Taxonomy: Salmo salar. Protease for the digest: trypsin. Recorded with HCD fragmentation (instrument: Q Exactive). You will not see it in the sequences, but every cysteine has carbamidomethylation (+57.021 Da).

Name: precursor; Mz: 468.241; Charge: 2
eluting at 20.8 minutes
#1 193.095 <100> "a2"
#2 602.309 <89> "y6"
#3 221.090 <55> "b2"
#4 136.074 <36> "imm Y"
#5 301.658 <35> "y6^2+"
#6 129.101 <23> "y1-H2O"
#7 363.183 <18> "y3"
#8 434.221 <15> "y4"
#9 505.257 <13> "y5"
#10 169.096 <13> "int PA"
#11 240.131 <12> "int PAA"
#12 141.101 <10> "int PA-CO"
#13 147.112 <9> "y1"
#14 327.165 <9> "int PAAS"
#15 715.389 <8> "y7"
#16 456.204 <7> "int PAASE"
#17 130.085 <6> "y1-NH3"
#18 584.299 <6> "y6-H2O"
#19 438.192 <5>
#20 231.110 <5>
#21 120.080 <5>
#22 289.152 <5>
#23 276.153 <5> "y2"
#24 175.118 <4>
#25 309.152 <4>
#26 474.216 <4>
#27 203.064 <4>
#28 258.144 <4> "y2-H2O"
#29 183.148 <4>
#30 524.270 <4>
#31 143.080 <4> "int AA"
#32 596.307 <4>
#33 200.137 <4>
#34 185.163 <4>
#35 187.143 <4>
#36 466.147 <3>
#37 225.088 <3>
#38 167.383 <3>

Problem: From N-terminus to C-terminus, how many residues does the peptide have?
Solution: Residue count: 9.

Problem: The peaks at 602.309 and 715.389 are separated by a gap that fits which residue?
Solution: gap=113.080; residue=leucine or isoleucine (L/I); residue mass=113.084

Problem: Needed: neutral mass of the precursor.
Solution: Multiplying (m/z − 1.00728) by 2 gives a neutral mass of 934.467 Da.

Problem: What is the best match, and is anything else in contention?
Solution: GYLPAASEK (strong)

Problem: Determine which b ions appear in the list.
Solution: b2.

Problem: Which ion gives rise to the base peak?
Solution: For m/z 193.095, the assignment is a2: the first 2 residues (GY), charge 1+, minus CO.